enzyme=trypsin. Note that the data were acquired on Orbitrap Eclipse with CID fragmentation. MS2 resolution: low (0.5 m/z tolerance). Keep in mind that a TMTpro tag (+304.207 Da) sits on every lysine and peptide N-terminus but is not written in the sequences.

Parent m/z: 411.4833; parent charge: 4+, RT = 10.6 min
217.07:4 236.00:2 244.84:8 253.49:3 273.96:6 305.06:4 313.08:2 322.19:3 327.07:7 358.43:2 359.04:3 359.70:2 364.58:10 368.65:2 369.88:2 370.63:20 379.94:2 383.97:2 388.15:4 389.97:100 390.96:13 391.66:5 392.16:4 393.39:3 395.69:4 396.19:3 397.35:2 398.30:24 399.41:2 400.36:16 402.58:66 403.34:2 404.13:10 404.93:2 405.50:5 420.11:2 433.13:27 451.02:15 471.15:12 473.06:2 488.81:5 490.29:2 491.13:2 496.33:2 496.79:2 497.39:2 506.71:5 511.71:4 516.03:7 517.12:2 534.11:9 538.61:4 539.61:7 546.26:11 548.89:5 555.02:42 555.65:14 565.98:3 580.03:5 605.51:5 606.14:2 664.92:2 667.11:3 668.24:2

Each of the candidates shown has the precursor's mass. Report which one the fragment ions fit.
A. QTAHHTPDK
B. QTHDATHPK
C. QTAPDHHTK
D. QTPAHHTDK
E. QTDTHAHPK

Best fit: D
Matches among the b and y ions: 14 for A, 9 for B, 12 for C, 17 for D and 9 for E.

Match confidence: 0.99
Labelled peaks:
402.58 y4 2+
555.02 y7 2+
433.13 b1
398.30 b8 3+ or y8-H2O 3+
370.63 y7 3+
451.02 y1
471.15 y5 2+
546.26 y7-H2O 2+
404.13 y8 3+
534.11 b2